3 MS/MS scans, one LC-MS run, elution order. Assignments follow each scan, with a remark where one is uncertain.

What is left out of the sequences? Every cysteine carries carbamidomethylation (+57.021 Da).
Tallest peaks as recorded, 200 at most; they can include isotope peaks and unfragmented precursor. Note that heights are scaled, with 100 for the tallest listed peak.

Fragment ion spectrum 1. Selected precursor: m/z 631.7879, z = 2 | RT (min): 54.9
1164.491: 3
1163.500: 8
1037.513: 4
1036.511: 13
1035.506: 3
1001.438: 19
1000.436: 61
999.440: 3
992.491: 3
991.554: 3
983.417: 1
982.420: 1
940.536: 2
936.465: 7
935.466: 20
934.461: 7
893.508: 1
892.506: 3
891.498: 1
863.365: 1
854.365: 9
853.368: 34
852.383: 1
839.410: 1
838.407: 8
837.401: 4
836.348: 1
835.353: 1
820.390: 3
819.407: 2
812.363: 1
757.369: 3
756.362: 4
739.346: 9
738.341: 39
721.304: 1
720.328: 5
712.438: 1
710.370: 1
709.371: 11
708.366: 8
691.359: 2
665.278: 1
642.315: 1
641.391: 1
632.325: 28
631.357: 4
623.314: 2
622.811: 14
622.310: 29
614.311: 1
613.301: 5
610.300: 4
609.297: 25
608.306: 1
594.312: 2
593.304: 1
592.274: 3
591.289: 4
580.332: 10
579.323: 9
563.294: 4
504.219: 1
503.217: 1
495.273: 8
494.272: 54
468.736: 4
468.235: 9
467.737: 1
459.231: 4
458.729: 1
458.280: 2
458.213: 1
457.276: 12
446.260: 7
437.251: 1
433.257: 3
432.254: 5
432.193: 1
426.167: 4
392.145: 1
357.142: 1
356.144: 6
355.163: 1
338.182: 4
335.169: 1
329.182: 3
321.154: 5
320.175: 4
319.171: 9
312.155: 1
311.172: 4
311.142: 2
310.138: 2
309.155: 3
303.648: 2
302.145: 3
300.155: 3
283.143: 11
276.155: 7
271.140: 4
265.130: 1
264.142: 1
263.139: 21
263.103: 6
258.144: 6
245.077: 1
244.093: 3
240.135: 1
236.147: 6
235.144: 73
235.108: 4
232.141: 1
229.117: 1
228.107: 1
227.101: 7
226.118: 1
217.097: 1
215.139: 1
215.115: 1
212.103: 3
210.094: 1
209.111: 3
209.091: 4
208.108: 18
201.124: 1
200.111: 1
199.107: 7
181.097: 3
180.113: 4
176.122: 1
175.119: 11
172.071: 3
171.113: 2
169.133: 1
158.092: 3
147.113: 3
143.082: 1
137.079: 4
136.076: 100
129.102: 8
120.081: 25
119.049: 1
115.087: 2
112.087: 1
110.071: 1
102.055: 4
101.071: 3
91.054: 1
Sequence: no peptide assigned
Precursor neutral mass: 1261.561 Da
Seems to contain ions of: QPTPEEFISGR, charge 2, m/z 630.81; its peaks: y1 at 175.119, b2 at 226.118, y2 at 232.141, y3 at 319.171, y4 at 432.254, y5 at 579.323, y6 at 708.366, y8 at 934.461, y9 at 1035.506

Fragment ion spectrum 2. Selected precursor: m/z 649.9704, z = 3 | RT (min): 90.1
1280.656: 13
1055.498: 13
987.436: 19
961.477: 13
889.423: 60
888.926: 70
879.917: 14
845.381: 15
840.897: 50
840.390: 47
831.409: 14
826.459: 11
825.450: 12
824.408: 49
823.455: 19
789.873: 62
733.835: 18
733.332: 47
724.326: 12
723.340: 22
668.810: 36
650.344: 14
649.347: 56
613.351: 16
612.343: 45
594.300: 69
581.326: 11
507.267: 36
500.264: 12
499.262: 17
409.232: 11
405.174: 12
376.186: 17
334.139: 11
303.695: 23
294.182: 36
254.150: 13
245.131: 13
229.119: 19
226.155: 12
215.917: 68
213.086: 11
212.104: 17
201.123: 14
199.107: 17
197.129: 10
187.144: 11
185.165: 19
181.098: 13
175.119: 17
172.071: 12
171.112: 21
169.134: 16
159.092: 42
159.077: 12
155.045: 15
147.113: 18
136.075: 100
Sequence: no reliable match
Precursor neutral mass: 1946.889 Da

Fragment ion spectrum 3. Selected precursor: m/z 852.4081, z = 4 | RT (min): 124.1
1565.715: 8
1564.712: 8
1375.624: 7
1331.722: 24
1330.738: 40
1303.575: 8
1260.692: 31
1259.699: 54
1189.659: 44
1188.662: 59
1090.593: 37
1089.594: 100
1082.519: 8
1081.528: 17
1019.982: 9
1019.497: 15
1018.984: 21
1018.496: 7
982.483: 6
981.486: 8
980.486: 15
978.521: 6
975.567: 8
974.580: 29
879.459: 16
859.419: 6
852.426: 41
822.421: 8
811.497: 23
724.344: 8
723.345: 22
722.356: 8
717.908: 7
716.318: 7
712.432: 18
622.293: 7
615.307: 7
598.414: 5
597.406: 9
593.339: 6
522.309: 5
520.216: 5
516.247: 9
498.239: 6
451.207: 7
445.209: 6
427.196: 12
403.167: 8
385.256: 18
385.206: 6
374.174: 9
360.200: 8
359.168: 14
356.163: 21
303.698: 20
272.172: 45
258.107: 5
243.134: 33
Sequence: no peptide assigned
Precursor neutral mass: 3405.603 Da
Seems to contain ions of: ELMAAVDYVDVLIPR, charge 2, m/z 852.46; its peaks: b2 at 243.134, y2 at 272.172, b3 at 374.174, y3 at 385.256, b4 at 445.209, b5 at 516.247, y5 at 597.406, y6 at 712.432, y9 at 1089.594, y10 at 1188.662, y11 at 1259.699, y12 at 1330.738

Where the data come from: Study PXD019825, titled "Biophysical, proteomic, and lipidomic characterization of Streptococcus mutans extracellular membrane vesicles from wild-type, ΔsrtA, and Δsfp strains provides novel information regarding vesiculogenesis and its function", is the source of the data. This sample is of Streptococcus mutans serotype C origin. Conditions of this sample: material: cytoplasmic membrane; medium: Terleckyj defined medium; genotype: srtA deletion. Proteolysis was carried out with trypsin. The instrument was Q Exactive HF.